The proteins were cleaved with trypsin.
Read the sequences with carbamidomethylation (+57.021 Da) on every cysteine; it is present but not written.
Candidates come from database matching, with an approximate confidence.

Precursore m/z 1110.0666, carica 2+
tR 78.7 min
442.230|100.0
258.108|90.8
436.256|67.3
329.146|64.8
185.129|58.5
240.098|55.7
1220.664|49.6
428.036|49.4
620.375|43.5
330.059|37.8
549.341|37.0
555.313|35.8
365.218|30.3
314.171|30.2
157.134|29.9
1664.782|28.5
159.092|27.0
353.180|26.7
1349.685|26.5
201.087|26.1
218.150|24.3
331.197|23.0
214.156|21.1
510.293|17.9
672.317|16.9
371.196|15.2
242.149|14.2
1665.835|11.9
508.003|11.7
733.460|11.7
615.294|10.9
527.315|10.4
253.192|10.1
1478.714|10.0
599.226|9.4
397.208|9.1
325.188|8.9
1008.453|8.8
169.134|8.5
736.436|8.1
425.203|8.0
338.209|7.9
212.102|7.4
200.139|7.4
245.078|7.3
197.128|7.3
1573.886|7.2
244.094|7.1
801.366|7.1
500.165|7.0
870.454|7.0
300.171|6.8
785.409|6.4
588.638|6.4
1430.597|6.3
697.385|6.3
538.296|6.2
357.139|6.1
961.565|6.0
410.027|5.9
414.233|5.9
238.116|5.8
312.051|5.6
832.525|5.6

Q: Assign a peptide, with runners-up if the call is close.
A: LAEQIWEEGSDEVLALAFAK
Match probability: 0.99

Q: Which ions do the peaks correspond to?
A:
157.134	a2
159.092	Imm-W
185.129	b2
200.139	y2-H2O
201.087	internal-AE
214.156	internal-QI-CO
218.150	y2
240.098	internal-EQ-H2O
242.149	internal-QI
245.078	internal-DE
258.108	internal-EQ
300.171	internal-IW
314.171	b3
329.146	internal-AEQ
365.218	y3
414.233	a4
425.203	b4-NH3
436.256	y4
442.230	b4
527.315	a5
549.341	y5
555.313	b5
620.375	y6
733.460	y7
832.525	y8
961.565	y9
1220.664	y12
1349.685	y13

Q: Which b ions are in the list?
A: b2, b3, b4 and b5.